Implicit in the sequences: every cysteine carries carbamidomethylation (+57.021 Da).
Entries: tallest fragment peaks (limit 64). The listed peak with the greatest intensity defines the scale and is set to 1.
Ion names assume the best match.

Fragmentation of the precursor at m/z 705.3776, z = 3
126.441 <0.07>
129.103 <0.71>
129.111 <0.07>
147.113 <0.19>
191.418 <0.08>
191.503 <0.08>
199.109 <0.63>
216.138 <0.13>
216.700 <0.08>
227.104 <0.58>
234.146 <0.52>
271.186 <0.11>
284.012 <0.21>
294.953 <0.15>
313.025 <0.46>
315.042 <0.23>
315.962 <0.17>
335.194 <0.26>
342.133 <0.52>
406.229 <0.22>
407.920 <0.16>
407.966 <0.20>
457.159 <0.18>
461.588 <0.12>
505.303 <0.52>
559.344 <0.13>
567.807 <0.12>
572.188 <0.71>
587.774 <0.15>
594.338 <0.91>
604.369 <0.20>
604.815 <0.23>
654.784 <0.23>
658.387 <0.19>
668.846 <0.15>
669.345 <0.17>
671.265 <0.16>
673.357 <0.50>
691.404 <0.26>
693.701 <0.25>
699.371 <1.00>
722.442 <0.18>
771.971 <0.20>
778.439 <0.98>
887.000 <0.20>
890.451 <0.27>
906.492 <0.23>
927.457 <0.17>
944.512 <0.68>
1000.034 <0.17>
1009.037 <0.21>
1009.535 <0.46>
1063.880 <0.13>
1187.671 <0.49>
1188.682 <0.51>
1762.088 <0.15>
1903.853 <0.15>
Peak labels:
- y1, 147.113
- y2, 234.146
- y3, 335.194
- y4, 406.229
- y5, 505.303
- y6, 604.369
- y7, 691.404
- y8, 778.439
- y9, 906.492
- y12, 1187.671
- y12++, 594.338
- y13++, 658.387
- y14++, 722.442
- y15++, 771.971
- y17++, 887.000
- y18++, 944.512
- y19++, 1009.037
- b2, 227.104
- b3, 342.133
- b4, 457.159
- b5, 572.188
- b6, 671.265
- b8, 927.457
- b11++, 604.815
- b12++, 668.846
- y1-H2O, 129.103
- y2-H2O, 216.138
- y19-H2O++, 1000.034
- a2, 199.109
- precursor-H2O+++, 699.371
- b12++ iso1, 669.345
- y19++ iso1, 1009.535
- y12 iso1, 1188.682
Best match: PEDDDVKKPALQSSVVATSK - 0.99
Modifications: none | Precursor mass error: +9.8 ppm | Backbone bonds with an ion: 17 of 19 | Observed mass: 2113.111 Da

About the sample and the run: Sampled organism(s): Homo sapiens. Which fragmentation method? HCD.